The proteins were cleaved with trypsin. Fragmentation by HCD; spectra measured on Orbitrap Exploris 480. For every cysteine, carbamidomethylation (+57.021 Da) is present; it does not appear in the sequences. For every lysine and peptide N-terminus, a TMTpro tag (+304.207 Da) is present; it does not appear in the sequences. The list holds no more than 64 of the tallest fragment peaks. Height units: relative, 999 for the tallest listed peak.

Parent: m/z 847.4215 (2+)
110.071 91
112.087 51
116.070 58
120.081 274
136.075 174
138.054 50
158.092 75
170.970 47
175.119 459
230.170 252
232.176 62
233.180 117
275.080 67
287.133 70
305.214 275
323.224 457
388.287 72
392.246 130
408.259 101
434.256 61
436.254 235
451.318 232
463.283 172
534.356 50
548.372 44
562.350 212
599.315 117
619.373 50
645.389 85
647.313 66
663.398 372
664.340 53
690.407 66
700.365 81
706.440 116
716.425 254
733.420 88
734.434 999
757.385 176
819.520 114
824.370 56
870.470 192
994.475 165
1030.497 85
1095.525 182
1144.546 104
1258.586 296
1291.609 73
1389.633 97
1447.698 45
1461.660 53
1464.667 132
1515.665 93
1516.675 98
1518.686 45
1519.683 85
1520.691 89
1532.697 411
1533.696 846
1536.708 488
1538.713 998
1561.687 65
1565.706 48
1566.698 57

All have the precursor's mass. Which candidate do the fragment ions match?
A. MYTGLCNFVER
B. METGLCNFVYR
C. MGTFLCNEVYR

Option A.

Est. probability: 0.99
Peak assignments: y1 at 175.119 | y5 at 664.340 | y6 at 824.370 | y8 at 994.475 | y9 at 1095.525 | y10 at 1258.586 | b1 at 436.254 | b2 at 599.315 | b3 at 700.365 | b4 at 757.385 | b5 at 870.470 | b6 at 1030.497 | b7 at 1144.546 | b8 at 1291.609 | y1-NH3 at 158.092 | y2-NH3 at 287.133 | y5-NH3 at 647.313 | a1 at 408.259 | imm(R-NH3) at 112.087 | imm(F) at 120.081 | imm(Y) at 136.075 | cleaved tag at 305.214